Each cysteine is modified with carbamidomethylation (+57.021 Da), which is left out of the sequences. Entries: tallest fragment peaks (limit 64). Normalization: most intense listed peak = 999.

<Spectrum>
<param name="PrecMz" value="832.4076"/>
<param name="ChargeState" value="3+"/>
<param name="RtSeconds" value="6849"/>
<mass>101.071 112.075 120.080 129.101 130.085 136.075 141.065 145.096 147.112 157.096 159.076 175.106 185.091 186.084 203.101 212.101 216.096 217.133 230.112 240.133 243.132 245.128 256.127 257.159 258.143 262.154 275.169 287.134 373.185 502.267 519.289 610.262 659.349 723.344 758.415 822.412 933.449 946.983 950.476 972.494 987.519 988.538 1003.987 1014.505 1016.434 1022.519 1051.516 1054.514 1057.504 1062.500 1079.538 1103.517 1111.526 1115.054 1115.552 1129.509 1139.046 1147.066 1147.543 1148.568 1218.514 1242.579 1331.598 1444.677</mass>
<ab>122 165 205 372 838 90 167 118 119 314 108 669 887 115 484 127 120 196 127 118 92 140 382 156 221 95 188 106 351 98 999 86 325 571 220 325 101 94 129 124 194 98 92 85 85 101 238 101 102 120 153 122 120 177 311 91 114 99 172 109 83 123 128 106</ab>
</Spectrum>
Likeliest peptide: TTANTDEEARELLTQVGM[+15.9949]PFQK
Posterior probability: 99%
Alternatives: none close
Modifications: oxidation on M18
Molecular formula: C105H171N29O39S
Calculated monoisotopic mass: 2494.2010 Da
Error: +0.0 ppm
Explained intensity: 78%
Source protein: Large ribosomal subunit protein uL5 (rplE, P12877)
Location: 158-179
Precursor neutral mass: 2494.201 Da
Specificity: one end was not made by the enzyme
Ion assignments: imm Q at 101.071, imm F at 120.080, y1-H2O at 129.101, y1-NH3 at 130.085, y1 at 147.112, int. VG at 157.096, a2 at 175.106, b2-H2O at 185.091, int. AN at 186.084, b2 at 203.101, int. TQ-H2O at 212.101, int. NT at 216.096, int. PF-CO at 217.133, int. TQ at 230.112, int. EL at 243.132, int. PF at 245.128, b3-H2O at 256.127, y2-H2O at 257.159, y2-NH3 at 258.143, y2 at 275.169, int. TAN at 287.134, int. PFQ at 373.185, y4-NH3 at 502.267, y4 at 519.289, y6-CH4SO at 659.349, y6 at 723.344, y7-CH4SO at 758.415, y7 at 822.412, y8-NH3 at 933.449, y8 at 950.476, y9-CH4SO at 987.519, y17++ at 1003.987, y18-CH4SO++ at 1022.519, y9 at 1051.516, y18++ at 1054.514, y19-CH4SO++ at 1079.538, y19++ at 1111.526, b11 at 1218.514, b12 at 1331.598, b13 at 1444.677

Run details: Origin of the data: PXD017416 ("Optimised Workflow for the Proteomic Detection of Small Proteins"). Sample origin: Bacillus subtilis subsp. subtilis str. 168. The sample: strain: 168 trp+; material: cells (intracellular proteins); extract: Lys-C digest; method: Q Exactive, HCD. Which fragmentation method? HCD.